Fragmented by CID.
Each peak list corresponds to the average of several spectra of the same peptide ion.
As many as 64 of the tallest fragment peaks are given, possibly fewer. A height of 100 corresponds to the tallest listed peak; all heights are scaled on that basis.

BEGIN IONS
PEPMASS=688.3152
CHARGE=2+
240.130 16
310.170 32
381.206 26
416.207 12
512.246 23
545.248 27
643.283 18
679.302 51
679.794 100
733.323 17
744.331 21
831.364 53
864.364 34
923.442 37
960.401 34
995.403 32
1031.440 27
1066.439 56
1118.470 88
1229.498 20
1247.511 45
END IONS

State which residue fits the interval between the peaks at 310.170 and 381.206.
Peak-to-peak difference 71.036; matches alanine (A), residue mass 71.037.

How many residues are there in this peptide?
Peptide length = 12 residues.

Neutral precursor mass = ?
M = (m/z − 1.00728) × 2 = 1374.616 Da.

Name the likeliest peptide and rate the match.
{"KESAESTMMAYK": "99%"}

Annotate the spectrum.
679.794,precursor-NH3²⁺
1118.470,y10
1066.439,b10
831.364,y7
679.302,precursor-H2O²⁺
1247.511,y11
864.364,b8
960.401,y8
995.403,b9
310.170,y2
545.248,b5
1031.440,y9
381.206,y3
512.246,y4
744.331,y6
1229.498,b11
643.283,y5
733.323,b7
240.130,b2-H2O
416.207,b4